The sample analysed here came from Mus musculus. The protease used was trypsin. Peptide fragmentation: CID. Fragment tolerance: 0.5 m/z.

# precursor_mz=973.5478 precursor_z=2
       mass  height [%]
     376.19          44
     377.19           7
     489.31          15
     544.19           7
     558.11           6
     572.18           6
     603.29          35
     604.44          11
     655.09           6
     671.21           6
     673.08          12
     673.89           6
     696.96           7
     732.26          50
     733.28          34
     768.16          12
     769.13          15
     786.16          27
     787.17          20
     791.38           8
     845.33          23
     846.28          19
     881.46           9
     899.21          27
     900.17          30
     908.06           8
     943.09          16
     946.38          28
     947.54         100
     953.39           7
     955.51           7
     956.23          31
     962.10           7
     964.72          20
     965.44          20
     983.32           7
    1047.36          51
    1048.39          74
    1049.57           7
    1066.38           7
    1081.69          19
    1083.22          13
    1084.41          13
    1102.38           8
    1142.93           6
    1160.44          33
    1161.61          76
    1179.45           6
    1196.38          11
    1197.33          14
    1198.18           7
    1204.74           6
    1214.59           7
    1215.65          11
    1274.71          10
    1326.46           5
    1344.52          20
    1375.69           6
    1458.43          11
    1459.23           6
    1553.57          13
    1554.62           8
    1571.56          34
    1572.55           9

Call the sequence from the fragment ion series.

Precursor record: m/z 973.5478 | charge 2+ | neutral mass 1945.081 Da.

y series | from C-terminus | start H2O + H+ (19.018):
y1 376.19: +357.17 = K(+229.16)
y2 489.31: +113.12 = L/I
y3 603.29: +113.98 = N
y4 732.26: +128.97 = E
y5 845.33: +113.07 = L/I
y6 946.38: +101.05 = T
y7 1047.36: +100.98 = T
y8 1160.44: +113.08 = L/I
What is left from the last y ion to MH+: 785.65 = a gap that this step does not resolve

b ladder (N-terminus first), start = proton (1.007):
b(n) 572.18: +571.17 = a gap that this step does not resolve
b(n) 673.08: +100.90 = T
b(n) 786.16: +113.08 = L/I
b(n) 899.21: +113.05 = L/I
b(n) 1214.59: +315.38 = maybe E + W; order not shown

From these steps alone: [571.17]TLLTTLENLK[TMT6plex]. Each L may be isoleucine.

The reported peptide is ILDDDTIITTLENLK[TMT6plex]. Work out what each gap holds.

ILDDD accounts for the 571.17 gap (calc. 571.249).
Total: 1945.082 Da calculated, 1945.081 Da from the precursor.

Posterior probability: 0.99
Peaks accounted for:
mz,ion
376.19,y1
377.19,y1 13C
489.31,y2
544.19,a5
572.18,b5
603.29,y3
604.44,y3 13C
655.09,b6-H2O
673.08,b6
673.89,b6 13C
732.26,y4
768.16,b7-H2O
786.16,b7
845.33,y5
881.46,b8-H2O
899.21,b8
946.38,y6
983.32,b9-NH3
1047.36,y7
1160.44,y8
1196.38,b11-H2O
1214.59,b11
1326.46,b12-NH3
1553.57,b14-NH3
1554.62,b14-NH3 13C